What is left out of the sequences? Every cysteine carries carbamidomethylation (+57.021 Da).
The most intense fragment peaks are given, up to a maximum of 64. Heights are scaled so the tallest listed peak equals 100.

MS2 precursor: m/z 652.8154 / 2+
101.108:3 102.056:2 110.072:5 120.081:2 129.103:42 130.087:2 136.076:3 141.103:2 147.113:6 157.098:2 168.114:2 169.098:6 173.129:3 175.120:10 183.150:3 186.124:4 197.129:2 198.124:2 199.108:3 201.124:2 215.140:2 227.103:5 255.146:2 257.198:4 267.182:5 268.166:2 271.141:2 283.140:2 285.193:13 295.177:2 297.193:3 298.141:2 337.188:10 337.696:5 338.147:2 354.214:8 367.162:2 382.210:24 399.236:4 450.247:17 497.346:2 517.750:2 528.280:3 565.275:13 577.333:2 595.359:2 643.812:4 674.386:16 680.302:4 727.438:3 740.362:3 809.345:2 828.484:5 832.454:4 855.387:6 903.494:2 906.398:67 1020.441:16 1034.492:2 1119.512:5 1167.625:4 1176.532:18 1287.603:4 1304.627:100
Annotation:
* 101.108 = a1
* 102.056 = Imm-E
* 120.081 = Imm-F
* 129.103 = GV-28 internal
* 157.098 = GV internal
* 168.114 = b2-18
* 169.098 = b2-17
* 175.120 = y1
* 186.124 = b2
* 199.108 = PE-28 internal
* 227.103 = PE internal
* 257.198 = a3
* 267.182 = b3-18
* 268.166 = b3-17
* 271.141 = GVN internal
* 285.193 = b3
* 382.210 = b4-17
* 399.236 = b4
* 450.247 = y3
* 565.275 = y4
* 643.812 = prec-18^2
* 680.302 = y5
* 740.362 = b7
* 809.345 = y6
* 855.387 = b8
* 906.398 = y7
* 1020.441 = y8
* 1119.512 = y9
* 1176.532 = y10
* 1304.627 = prec
Ranked matches:
- KGVNPEDDFQR 99%
Mods: none; Formula: C55H85N17O20; Monoisotopic mass: 1303.6157 Da; Error: +0.4 ppm; Intensity explained: 76%; Cleavages seen: 9 of 10; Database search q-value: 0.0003; Protein: Probable rRNA-processing protein EBP2 (Ebna1bp2, Q9D903); Residues: 94-104; Observed mass: 1303.616 Da; Residues whose order the peaks leave open: F9-Q10

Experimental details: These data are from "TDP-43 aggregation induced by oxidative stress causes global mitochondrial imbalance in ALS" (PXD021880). The sample originates from Mus musculus. Peptides were generated by digestion with trypsin. Measured on Q Exactive HF. The peak lists were processed by MaxQuant, which moves fragments of known charge to their 1+ m/z.